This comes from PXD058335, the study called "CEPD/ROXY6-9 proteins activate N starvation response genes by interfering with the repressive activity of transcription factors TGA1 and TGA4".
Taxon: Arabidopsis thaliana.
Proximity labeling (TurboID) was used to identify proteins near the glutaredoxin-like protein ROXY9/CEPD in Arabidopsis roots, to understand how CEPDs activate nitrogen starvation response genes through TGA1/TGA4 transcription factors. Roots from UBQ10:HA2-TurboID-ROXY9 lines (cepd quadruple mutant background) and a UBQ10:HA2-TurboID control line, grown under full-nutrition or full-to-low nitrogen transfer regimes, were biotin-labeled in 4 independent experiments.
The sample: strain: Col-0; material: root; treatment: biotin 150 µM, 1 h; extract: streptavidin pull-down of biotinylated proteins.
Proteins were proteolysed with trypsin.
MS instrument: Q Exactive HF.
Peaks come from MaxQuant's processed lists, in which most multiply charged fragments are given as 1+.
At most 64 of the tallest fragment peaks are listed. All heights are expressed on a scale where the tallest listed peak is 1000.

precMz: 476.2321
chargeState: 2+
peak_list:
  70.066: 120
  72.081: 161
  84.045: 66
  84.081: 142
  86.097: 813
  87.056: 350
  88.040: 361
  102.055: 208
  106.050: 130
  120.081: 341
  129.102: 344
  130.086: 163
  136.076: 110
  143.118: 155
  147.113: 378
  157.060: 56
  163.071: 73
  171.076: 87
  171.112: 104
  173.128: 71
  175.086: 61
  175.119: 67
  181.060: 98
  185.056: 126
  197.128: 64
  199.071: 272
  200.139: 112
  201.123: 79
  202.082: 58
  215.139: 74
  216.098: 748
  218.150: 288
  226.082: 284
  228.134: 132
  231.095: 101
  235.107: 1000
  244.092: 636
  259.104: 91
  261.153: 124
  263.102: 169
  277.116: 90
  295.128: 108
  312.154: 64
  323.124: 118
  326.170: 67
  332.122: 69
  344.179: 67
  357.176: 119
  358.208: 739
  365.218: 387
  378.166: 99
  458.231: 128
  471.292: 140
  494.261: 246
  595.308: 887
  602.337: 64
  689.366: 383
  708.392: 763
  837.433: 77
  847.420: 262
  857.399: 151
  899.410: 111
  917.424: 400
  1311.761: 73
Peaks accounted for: 235.107 a2; 86.097 imm. L/I; 358.208 y4; 689.366 y7; 147.113 y1; 88.040 a1; 129.102 y1-18; 120.081 imm. F; 263.102 b2; 130.086 y1-17; 84.081 imm. K-17; 471.292 y5; 261.153 y3; 70.066 imm. P; 332.122 b3-18; 602.337 y6
Putative peptide: DFSMLPGGK [very high]
PTMs: none
Molecular formula: C42H66N10O13S
Precursor mass error: -3.7 ppm
Bonds covered: 6 of 8
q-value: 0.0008
Measured neutral mass: 950.450 Da
Order not fixed by the main ion series: D1-F2